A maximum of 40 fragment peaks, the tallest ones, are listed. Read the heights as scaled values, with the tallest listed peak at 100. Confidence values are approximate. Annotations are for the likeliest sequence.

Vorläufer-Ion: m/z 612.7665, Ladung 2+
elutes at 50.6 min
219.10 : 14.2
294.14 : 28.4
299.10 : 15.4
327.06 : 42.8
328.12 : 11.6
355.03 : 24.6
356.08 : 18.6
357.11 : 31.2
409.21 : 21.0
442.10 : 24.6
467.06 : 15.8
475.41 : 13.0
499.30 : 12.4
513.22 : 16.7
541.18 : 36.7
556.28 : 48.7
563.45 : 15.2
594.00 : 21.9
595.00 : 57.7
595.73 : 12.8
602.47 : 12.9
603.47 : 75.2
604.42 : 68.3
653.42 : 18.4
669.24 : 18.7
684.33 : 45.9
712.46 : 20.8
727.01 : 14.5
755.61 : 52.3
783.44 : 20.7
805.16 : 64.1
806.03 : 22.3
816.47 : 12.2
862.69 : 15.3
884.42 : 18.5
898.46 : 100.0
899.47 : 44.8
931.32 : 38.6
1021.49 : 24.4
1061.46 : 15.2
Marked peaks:
mz,ion
294.14,y2
299.10,a2
327.06,b2
409.21,y3
442.10,b3
513.22,a4
541.18,b4
556.28,y4
603.47,parent-H2O 2+
669.24,b5
684.33,y5
783.44,y6
898.46,y7
899.47,y7 isotope
931.32,b7
1061.46,y8
Interpretation: YM[+31.9898]DVQFDFK, 0.90
Mods: dioxidation on M2 | Formula: C56H77N11O18S | Calculated mass: 1223.5169 Da | Matched intensity: 50% | From protein: Unconventional myosin-Ic (MYO1C, O00159) | Taxon: Homo sapiens | Precursor neutral mass: 1223.518 Da | Order not shown by the fragments: F8-K9

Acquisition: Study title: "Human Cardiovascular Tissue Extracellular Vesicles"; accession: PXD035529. Conditions of this sample: organism: Homo sapiens; material: carotid artery tissue extracellular vesicles. Protease for the digest: trypsin. Spectra from Orbitrap Fusion Lumos, fragmentation method CID. The fragment scans are low resolution (about ±0.5 m/z).